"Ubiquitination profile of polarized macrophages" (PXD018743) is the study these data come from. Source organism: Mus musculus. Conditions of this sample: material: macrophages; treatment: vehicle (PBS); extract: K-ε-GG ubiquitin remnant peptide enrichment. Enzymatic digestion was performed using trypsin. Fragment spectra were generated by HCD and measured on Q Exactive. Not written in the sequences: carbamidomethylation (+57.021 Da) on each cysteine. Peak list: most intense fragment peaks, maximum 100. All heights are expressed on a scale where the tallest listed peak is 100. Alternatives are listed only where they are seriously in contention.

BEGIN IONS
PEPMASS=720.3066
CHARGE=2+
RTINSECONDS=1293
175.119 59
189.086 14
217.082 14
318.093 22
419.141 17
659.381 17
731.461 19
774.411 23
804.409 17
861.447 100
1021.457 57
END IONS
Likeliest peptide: SDDTCSDEK(+114.04)IR, probability 0.99
Mods: a diglycine remnant of ubiquitin on K9; Error: -0.5 ppm; Backbone bonds with an ion: 6 of 10; Neutral mass: 1438.599 Da; Order not fixed by the main ion series: S1-D3, E8-I10
Annotated peaks: 861.447 is y6, 175.119 is y1, 774.411 is y5, 318.093 is b3, 419.141 is b4, 659.381 is y4, 217.082 is int DT, 189.086 is int DT-CO